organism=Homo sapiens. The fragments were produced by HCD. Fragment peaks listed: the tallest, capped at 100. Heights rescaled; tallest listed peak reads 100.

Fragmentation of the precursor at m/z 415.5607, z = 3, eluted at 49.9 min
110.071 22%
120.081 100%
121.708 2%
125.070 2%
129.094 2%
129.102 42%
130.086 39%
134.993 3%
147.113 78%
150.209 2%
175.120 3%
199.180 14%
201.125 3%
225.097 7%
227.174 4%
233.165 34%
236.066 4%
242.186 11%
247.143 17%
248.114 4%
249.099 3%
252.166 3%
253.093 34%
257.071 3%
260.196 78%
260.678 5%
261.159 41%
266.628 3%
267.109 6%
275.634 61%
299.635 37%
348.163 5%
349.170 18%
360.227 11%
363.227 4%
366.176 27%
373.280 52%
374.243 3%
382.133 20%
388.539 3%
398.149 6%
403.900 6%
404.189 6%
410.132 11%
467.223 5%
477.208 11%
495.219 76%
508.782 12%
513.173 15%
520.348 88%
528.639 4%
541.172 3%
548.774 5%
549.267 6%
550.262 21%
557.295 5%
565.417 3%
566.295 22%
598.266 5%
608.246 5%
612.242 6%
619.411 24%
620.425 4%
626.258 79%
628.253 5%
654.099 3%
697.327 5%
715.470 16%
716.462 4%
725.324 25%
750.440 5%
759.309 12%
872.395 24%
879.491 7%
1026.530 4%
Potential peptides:
- LDHEMVFLLK: high, 99%
Explained intensity: 80%; Protein match: Mediator of RNA polymerase II transcription subunit 18 (MED18, Q9BUE0); Protein's organism: Homo sapiens; Measured neutral mass: 1243.660 Da; Order not shown by the fragments: none
Peak labels:
m/z 110.071: imm(H)
m/z 120.081: imm(F)
m/z 129.102: y1-H2O+
m/z 130.086: y1-NH3+
m/z 147.113: y1+
m/z 199.180: internal LL-CO
m/z 201.125: a2+
m/z 225.097: internal DH-CO
m/z 227.174: internal LL
m/z 233.165: internal FL-CO
m/z 242.186: y2-H2O+
m/z 247.143: internal VF
m/z 248.114: b4++
m/z 249.099: internal HE-H2O
m/z 252.166: y4-NH3++
m/z 253.093: internal DH
m/z 260.196: y2+
m/z 260.678: y4++
m/z 261.159: internal FL
m/z 267.109: internal HE
m/z 348.163: b3-H2O+
m/z 360.227: internal VFL
m/z 366.176: b3+
m/z 373.280: y3+
m/z 374.243: internal FLL
m/z 382.133: internal DHE
m/z 398.149: internal HEM
m/z 467.223: a4+
m/z 477.208: b4-H2O+
m/z 495.219: b4+
m/z 508.782: y8++
m/z 513.173: internal DHEM
m/z 520.348: y4+
m/z 557.295: y9-H2O++
m/z 566.295: y9++
m/z 598.266: a5+
m/z 608.246: b5-H2O+
m/z 619.411: y5+
m/z 626.258: b5+
m/z 697.327: a6+
m/z 725.324: b6+
m/z 872.395: b7+
m/z 879.491: y7+